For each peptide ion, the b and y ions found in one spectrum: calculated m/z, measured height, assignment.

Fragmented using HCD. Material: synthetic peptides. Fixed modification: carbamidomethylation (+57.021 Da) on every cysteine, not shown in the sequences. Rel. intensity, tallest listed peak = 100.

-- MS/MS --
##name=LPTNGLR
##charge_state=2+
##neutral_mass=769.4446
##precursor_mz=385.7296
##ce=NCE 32
175.119 [11.0] y1
211.144 [5.0] b2
288.203 [1.0] y2
329.188 [53.0] y6++
345.224 [9.0] y3
459.267 [43.0] y4
483.256 [1.0] b5
560.315 [100.0] y5
657.368 [51.0] y6

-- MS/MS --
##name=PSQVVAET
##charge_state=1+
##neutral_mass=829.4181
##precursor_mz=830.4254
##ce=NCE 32
185.092 [6.0] b2
249.108 [2.0] y2
313.151 [95.0] b3
412.219 [100.0] b4
511.287 [45.0] b5
582.325 [18.0] b6
711.367 [18.0] b7

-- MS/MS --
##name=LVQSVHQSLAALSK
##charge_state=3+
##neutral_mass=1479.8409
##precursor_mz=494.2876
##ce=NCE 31
147.113 [44.4] y1
213.160 [66.7] b2
234.145 [100.0] y2
341.218 [8.3] b3
347.229 [38.9] y3
418.266 [27.8] y4
440.238 [2.8] b8++
477.772 [77.8] y9++
489.303 [33.3] y5
527.306 [16.7] y10++
570.822 [52.8] y11++
602.387 [11.1] y6
634.852 [77.8] y12++
667.875 [2.8] b13++
684.386 [69.4] y13++
689.419 [52.8] y7
817.478 [38.9] y8
879.468 [5.6] b8
954.537 [38.9] y9
1053.605 [8.3] y10
1134.627 [5.6] b11
1140.637 [11.1] y11

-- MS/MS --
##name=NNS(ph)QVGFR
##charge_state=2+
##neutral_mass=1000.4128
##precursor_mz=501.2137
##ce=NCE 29
175.119 [19.0] y1
229.093 [17.0] b2
322.187 [10.0] y2
379.209 [100.0] y3
396.091 [3.0] b3
478.277 [42.0] y4
606.336 [30.0] y5
773.334 [16.0] y6

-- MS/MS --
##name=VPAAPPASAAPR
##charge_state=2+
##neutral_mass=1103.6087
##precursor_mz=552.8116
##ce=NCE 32
197.128 [12.0] b2
268.166 [18.0] b3
272.172 [2.0] y2
335.188 [11.0] y7++
339.203 [18.0] b4
383.714 [96.0] y8++
414.246 [2.0] y4
419.233 [4.0] y9++
436.255 [1.0] b5
501.278 [4.0] y5
503.277 [17.0] y11++
572.315 [4.0] y6
669.368 [30.0] y7
766.421 [100.0] y8
837.458 [18.0] y9
908.495 [25.0] y10
1005.548 [4.0] y11

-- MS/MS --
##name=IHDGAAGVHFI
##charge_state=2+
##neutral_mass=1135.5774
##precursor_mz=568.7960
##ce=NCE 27
132.102 [5.0] y1
251.150 [59.0] b2
279.170 [14.0] y2
366.177 [16.0] b3
416.229 [25.0] y3
423.199 [2.0] b4
429.714 [56.0] b9++
494.236 [7.0] b5
503.249 [29.0] b10++
512.254 [100.0] y10++
565.273 [4.0] b6
572.319 [6.0] y5
622.294 [5.0] b7
643.356 [5.0] y6
714.393 [3.0] y7
721.363 [27.0] b8
771.415 [18.0] y8
858.422 [10.0] b9
886.442 [63.0] y9
1005.490 [2.0] b10
1023.501 [3.0] y10

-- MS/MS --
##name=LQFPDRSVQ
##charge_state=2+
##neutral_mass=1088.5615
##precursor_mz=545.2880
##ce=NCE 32
242.150 [65.0] b2
351.182 [22.0] y6++
389.218 [6.0] b3
424.717 [9.0] y7++
489.278 [25.0] y4
604.305 [11.0] y5
701.358 [100.0] y6
848.426 [89.0] y7
976.485 [3.0] y8

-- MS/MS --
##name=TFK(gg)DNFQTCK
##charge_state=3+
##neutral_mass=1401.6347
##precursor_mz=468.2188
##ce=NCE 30
147.113 [32.0] y1
249.123 [25.0] b2
268.628 [3.0] y4++
307.143 [45.0] y2
342.163 [10.0] y5++
408.191 [100.0] y3
491.261 [10.0] b3
536.250 [65.0] y4
577.767 [29.0] y8++
606.288 [9.0] b4
683.318 [24.0] y5
720.331 [13.0] b5
797.361 [14.0] y6
867.400 [5.0] b6
912.388 [21.0] y7

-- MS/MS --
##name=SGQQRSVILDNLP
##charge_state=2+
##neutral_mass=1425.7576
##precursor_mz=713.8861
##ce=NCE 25
116.071 [19.0] y1
229.155 [6.0] y2
428.735 [5.0] b8++
458.225 [1.0] y4
485.277 [8.0] b9++
542.791 [21.0] b10++
557.279 [2.0] b5
571.309 [1.0] y5
599.812 [80.0] b11++
644.311 [1.0] b6
656.354 [100.0] b12++
743.379 [9.0] b7
856.464 [19.0] b8
969.548 [11.0] b9
1084.575 [6.0] b10
1198.617 [14.0] b11
1311.702 [13.0] b12

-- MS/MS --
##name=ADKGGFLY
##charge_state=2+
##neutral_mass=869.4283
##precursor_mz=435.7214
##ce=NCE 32
182.081 [100.0] y1
187.071 [2.0] b2
295.165 [8.0] y2
315.166 [5.0] b3
372.188 [3.0] b4
400.203 [1.0] y7++
429.209 [6.0] b5
576.278 [58.0] b6
684.372 [7.0] y6
689.362 [24.0] b7
799.398 [4.0] y7

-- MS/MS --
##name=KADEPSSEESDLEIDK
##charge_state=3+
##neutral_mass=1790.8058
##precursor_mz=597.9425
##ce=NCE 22
147.113 [10.0] y1
200.139 [2.0] b2
262.140 [32.0] y2
271.134 [3.0] b5++
309.179 [4.0] y5++
314.650 [8.0] b6++
315.166 [5.0] b3
358.167 [4.0] b7++
366.692 [3.0] y6++
375.224 [27.0] y3
410.208 [22.0] y7++
422.688 [12.0] b8++
444.209 [43.0] b4
474.730 [11.0] y8++
487.209 [35.0] b9++
504.266 [41.0] y4
530.725 [17.0] b10++
539.251 [6.0] y9++
541.262 [5.0] b5
582.767 [12.0] y10++
588.239 [14.0] b11++
617.350 [39.0] y5
628.294 [53.0] b6
644.781 [7.0] b12++
674.809 [12.0] y12++
709.302 [11.0] b13++
715.326 [41.0] b7
732.377 [45.0] y6
765.844 [3.0] b14++
819.409 [100.0] y7
823.357 [1.0] b15++
844.368 [53.0] b8
948.452 [54.0] y8
973.411 [20.0] b9
1077.495 [9.0] y9
1164.527 [5.0] y10
1175.470 [8.0] b11
1417.597 [2.0] b13